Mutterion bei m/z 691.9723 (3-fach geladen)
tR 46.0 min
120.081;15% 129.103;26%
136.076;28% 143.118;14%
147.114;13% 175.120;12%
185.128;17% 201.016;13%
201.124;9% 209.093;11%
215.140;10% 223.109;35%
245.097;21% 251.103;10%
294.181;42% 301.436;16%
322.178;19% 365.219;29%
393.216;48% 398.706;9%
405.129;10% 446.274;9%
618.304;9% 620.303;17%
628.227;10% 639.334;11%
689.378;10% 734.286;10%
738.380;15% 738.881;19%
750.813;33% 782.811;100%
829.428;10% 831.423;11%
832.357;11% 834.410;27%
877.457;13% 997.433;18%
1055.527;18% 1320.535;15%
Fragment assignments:
147.114 y1
618.304 y5
997.433 y8
1320.535 y10
734.286 y11²⁺
782.811 y12²⁺
832.357 y13²⁺
129.103 y1-H2O
750.813 y12-CH4SO²⁺
209.093 b2-H2O
322.178 b3-H2O
393.216 b4-H2O
405.129 int PM[Oxidation]C[Carbamidomethyl]
136.076 immonium Y
Leading candidate: EPLAVPM[Oxidation]C[Carbamidomethyl]YYSENHGYK, probability 0.90
Mods: oxidation on M7 and carbamidomethylation on C8 | Theoretical neutral mass: 2072.8972 Da | Matched intensity: 45% | Bond coverage: 7 of 16 | Measured neutral mass: 2072.895 Da | Stretches of unproven order: E1-A4, C8-Y9, Y10-E12, N13-Y16

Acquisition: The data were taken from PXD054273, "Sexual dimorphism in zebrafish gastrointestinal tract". The origin of the sample is Danio rerio. Sample conditions: material: gastrointestinal tract. Proteolysis: trypsin. The mass spectrometer used was Q Exactive HF, with HCD as the fragmentation method.